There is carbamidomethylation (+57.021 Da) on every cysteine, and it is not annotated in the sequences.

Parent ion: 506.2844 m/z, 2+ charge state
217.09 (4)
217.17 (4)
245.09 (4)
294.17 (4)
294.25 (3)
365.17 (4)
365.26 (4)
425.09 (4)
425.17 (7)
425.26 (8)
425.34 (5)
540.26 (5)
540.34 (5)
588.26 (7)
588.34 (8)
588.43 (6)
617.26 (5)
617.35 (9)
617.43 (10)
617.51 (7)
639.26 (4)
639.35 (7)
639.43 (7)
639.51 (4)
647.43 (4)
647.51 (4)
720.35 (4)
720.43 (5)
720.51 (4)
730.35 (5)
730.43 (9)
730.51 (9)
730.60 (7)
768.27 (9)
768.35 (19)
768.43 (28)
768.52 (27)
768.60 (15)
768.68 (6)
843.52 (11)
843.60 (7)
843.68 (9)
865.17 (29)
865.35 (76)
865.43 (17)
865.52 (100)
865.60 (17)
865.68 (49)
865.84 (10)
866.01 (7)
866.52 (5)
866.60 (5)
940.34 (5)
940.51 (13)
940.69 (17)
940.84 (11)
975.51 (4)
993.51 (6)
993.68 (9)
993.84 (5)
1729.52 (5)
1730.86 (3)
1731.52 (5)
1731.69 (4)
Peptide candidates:
1. APILHDFAK - 0.80
2. something else - 0.20
Assigned peaks: y3 +FAK = 365.17 | y5 +HD = 617.43 | y6 +L = 730.51 | y7 +I = 843.52 | y8 +P = 940.69 | b6 = 647.43 | b8 +FA = 865.52

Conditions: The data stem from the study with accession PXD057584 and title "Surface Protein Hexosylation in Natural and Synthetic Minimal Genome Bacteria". The study's record names Mycoplasmoides genitalium G37 and Mycoplasma mycoides subsp. capri str. GM12. Experimental condition: strain: JCVI-Syn3A; material: membrane-enriched cell fraction; genotype: synthetic minimal genome; medium: SP4 medium with 3 mg/mL maltose; time: stationary phase; extract: trypsin/Lys-C digest, C18 cleanup. The peptides result from digestion with trypsin. The data come from LTQ Orbitrap Velos Pro. Fragment tolerance: 0.5 m/z.